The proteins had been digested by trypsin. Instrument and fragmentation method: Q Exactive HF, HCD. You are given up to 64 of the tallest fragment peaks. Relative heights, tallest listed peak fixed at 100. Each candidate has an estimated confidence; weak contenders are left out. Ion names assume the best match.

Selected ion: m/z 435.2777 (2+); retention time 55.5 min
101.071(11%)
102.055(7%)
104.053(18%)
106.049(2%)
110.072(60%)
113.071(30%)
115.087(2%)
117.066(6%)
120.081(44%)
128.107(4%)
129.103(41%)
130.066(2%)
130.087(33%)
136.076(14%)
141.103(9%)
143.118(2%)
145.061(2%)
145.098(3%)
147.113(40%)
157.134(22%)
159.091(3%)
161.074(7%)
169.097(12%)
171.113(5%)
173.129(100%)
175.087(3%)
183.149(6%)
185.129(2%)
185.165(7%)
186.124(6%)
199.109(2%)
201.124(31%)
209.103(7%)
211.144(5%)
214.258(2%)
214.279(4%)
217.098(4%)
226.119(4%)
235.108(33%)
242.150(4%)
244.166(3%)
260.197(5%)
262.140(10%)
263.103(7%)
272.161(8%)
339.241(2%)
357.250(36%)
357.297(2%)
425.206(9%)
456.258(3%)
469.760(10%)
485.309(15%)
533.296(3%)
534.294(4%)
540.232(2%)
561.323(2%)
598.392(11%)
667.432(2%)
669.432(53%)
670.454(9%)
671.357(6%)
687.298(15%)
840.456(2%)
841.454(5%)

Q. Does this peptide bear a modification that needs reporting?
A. No reportable modification.

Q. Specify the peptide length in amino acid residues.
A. Residue count: 9.

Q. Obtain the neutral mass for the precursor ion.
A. That works out to 868.541 Da: (m/z − 1.00728) × 2.

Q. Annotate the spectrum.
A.
147.113 y1
260.197 y2
357.250 y3
485.309 y5
598.392 y6
669.432 y7
201.124 b2
272.161 b3
129.103 y1-18
130.087 y1-17
339.241 y3-18
173.129 a2
244.166 a3
141.103 internal-AP-28
143.118 internal-VA-28
157.134 internal-AL-28
169.097 internal-AP
171.113 internal-VA
183.149 internal-PL-28
185.129 internal-AL
211.144 internal-PL
226.119 internal-GAP
242.150 internal-ALG

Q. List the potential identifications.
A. {"TVALGAPLK": "very strong"}

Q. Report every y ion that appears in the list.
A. y1, y2, y3, y5, y6 and y7.